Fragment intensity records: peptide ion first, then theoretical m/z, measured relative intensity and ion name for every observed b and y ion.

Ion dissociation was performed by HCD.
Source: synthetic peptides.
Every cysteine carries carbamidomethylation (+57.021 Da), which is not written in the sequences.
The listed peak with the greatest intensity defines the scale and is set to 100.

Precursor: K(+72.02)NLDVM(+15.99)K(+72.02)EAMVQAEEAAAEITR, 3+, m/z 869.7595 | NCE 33
175.119/87.4 <y1>
315.166/68.6 <b2>
428.250/25.7 <b3>
543.277/23.6 <b4>
589.330/26.7 <y5>
660.367/27.1 <y6>
731.405/27.4 <y7>
774.376/19.2 <b12++>
860.447/39.0 <y8>
989.490/79.4 <y9>
989.497/79.4 <b7>
1060.527/100.0 <y10>
1188.585/63.1 <y11>
1287.654/40.5 <y12>

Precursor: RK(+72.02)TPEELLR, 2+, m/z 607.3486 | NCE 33
175.119/100.0 <y1>
288.203/5.9 <y2>
357.224/4.3 <b2>
401.287/27.0 <y3>
407.209/9.4 <b6++>
458.272/11.8 <b3>
463.751/4.1 <b7++>
530.330/25.1 <y4>
555.325/5.4 <b4>
684.367/28.6 <b5>
756.425/22.7 <y6>
813.410/65.7 <b6>
857.473/19.8 <y7>
926.494/48.1 <b7>
1039.578/41.8 <b8>
1057.589/36.4 <y8>

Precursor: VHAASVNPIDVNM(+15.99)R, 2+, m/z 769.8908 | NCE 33
175.119/22.0 <y1>
237.135/100.0 <b2>
308.172/62.3 <b3>
379.209/15.2 <b4>
466.241/14.3 <b5>
535.266/12.2 <y4>
565.309/8.9 <b6>
679.352/11.0 <b7>
720.357/12.3 <y13++>
860.429/27.0 <y7>
974.472/21.6 <y8>
1073.541/7.0 <y9>
1160.573/13.6 <y10>
1231.610/24.5 <y11>
1302.647/31.8 <y12>

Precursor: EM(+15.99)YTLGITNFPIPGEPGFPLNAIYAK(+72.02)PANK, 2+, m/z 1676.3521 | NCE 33
147.113/1.2 <y1>
261.156/16.2 <y2>
277.085/11.9 <b2>
332.193/4.6 <y3>
429.246/100.0 <y4>
440.149/6.3 <b3>
541.196/7.2 <b4>
629.362/24.2 <y5>
654.280/4.3 <b5>
700.399/14.6 <y6>
711.302/10.5 <b6>
824.386/8.2 <b7>
836.956/2.7 <y15++>
863.462/28.8 <y7>
925.434/3.0 <b8>
976.546/8.7 <y8>
978.515/4.2 <y18++>
1047.583/8.7 <y9>
1161.626/5.5 <y10>
1186.545/9.3 <b10>
1371.763/20.6 <y12>
1396.682/3.0 <b12>
1510.759/2.3 <b27++>
1518.832/2.2 <y13>
1672.906/19.7 <y15>
1956.023/16.6 <y18>

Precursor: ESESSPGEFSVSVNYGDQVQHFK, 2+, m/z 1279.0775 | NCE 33
217.082/25.8 <b2>
294.181/26.2 <y2>
431.240/65.6 <y3>
559.299/38.3 <y4>
786.426/22.4 <y6>
958.474/46.6 <y8>
1121.537/29.3 <y9>
1235.580/69.6 <y10>
1334.649/29.5 <y11>
1421.681/100.0 <y12>
1520.749/12.7 <y13>
1607.781/29.2 <y14>
1754.850/15.9 <y15>

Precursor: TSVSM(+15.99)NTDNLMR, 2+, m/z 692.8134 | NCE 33
175.119/48.5 <y1>
189.087/40.0 <b2>
288.155/8.3 <b3>
306.159/17.7 <y2>
375.184/4.4 <y6++>
375.187/4.4 <b4>
419.243/8.2 <y3>
505.723/5.9 <y8++>
533.286/40.6 <y4>
549.239/10.4 <y9++>
598.774/4.0 <y10++>
648.313/32.7 <y5>
749.361/41.0 <y6>
863.404/100.0 <y7>
1010.439/28.0 <y8>
1079.467/8.5 <b10>
1097.471/81.6 <y9>
1196.540/10.9 <y10>

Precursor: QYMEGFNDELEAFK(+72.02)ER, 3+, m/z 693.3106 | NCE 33
175.119/35.1 <y1>
292.129/13.6 <b2>
304.162/22.5 <y2>
326.177/11.2 <y4++>
423.170/9.0 <b3>
504.278/38.9 <y3>
651.346/60.6 <y4>
722.383/92.4 <y5>
756.302/9.2 <b6>
851.426/100.0 <y6>
964.510/38.8 <y7>
985.372/12.5 <b8>
1093.552/7.8 <y8>
1114.415/13.2 <b9>

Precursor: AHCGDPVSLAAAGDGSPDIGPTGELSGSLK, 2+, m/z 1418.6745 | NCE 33
209.103/44.7 <b2>
369.134/26.2 <b3>
541.182/100.0 <b5>
737.304/55.5 <b7>
790.430/24.9 <y8>
937.420/26.8 <b9>
988.531/37.4 <y10>
1045.552/79.3 <y11>
1158.636/43.9 <y12>
1370.716/40.5 <y14>
1514.770/23.2 <y16>

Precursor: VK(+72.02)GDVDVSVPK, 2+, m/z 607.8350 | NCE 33
147.113/19.4 <y1>
244.166/100.0 <y2>
300.192/30.6 <b2>
343.234/7.6 <y3>
357.213/4.6 <b3>
430.266/10.6 <y4>
472.240/8.6 <b4>
529.334/10.0 <y5>
558.301/18.6 <y10++>
571.309/3.1 <b5>
644.361/6.5 <y6>
686.336/11.2 <b6>
743.430/7.6 <y7>
785.404/2.5 <b7>
858.457/7.3 <y8>
872.436/3.9 <b8>
915.478/82.4 <y9>
1115.594/10.8 <y10>

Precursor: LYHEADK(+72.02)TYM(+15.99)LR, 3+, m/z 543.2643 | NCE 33
175.119/37.1 <y1>
277.155/4.4 <b2>
288.203/30.3 <y2>
299.655/10.2 <y4++>
350.178/3.0 <y5++>
365.164/1.2 <b6++>
414.214/36.8 <b3>
435.238/51.1 <y3>
450.236/2.2 <y6++>
465.222/4.6 <b7++>
515.746/5.1 <b8++>
543.256/27.0 <b4>
598.302/100.0 <y4>
614.293/19.4 <b5>
676.319/3.5 <y10++>
699.349/67.3 <y5>
729.320/34.0 <b6>
757.851/2.0 <y11++>
899.466/3.8 <y6>
929.436/18.8 <b7>
1014.492/2.6 <y7>
1030.484/5.6 <b8>
1085.530/1.7 <y8>
1214.572/3.1 <y9>

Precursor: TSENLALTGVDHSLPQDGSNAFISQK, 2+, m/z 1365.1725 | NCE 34
147.113/19.3 <y1>
275.171/20.7 <y2>
362.203/91.0 <y3>
432.173/22.1 <b4>
475.287/52.2 <y4>
545.257/18.9 <b5>
622.356/40.7 <y5>
894.468/20.0 <y8>
951.489/66.1 <y9>
1291.628/100.0 <y12>
1404.712/16.2 <y13>
1438.717/30.4 <b14>

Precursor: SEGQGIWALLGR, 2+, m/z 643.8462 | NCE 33
175.119/36.0 <y1>
217.082/37.5 <b2>
232.140/22.6 <y2>
274.103/9.4 <b3>
345.224/19.5 <y3>
358.216/3.0 <y6++>
402.162/3.1 <b4>
458.309/19.7 <y4>
459.183/3.1 <b5>
529.346/40.2 <y5>
715.425/100.0 <y6>
828.509/18.3 <y7>
885.531/76.3 <y8>
1013.589/11.2 <y9>
1070.611/35.6 <y10>

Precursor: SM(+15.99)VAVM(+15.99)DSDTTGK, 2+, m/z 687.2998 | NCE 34
147.113/2.3 <y1>
204.134/7.8 <y2>
235.075/100.0 <b2>
305.182/7.9 <y3>
334.143/41.8 <b3>
405.180/19.4 <b4>
406.230/13.2 <y4>
485.213/3.6 <y9++>
504.249/3.1 <b5>
521.257/5.5 <y5>
570.266/1.8 <y11++>
608.289/12.1 <y6>
723.316/16.3 <y7>
870.351/33.5 <y8>
969.419/28.6 <y9>
1040.456/43.8 <y10>
1139.525/29.1 <y11>